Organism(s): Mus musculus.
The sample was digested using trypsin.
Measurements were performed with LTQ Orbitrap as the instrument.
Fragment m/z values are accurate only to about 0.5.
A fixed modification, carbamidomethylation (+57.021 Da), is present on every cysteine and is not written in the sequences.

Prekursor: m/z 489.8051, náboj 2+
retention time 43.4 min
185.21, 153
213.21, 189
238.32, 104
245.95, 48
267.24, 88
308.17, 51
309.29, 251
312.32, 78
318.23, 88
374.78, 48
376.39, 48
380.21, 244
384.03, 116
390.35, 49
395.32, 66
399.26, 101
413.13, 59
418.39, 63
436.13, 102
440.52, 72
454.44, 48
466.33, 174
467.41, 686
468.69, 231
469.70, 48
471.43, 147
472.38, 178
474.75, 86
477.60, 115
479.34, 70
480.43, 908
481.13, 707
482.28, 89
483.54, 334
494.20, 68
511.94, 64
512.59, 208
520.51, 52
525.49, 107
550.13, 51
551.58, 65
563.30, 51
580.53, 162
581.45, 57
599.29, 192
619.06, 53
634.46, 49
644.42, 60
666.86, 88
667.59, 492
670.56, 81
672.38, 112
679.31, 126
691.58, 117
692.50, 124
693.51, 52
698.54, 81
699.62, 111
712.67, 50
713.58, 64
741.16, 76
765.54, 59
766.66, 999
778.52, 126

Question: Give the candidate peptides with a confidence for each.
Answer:
#1 VLVSLSAAGR[+6.0201], probability 0.99

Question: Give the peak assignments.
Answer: 766.66 is y8+, 480.43 is precursor-H2O++, 467.41 is y5+, 667.59 is y7+, 309.29 is y3+, 380.21 is y4+, 512.59 is b5+, 213.21 is b2+, 580.53 is y6+, 185.21 is a2+, 384.03 is y8++, 238.32 is y2+, 399.26 is b4+, 670.56 is b7+, 312.32 is b3+, 440.52 is y9++, 713.58 is a8+

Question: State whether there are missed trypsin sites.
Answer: Missed cleavages: none.

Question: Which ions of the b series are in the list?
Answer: b2, b3, b4, b5 and b7.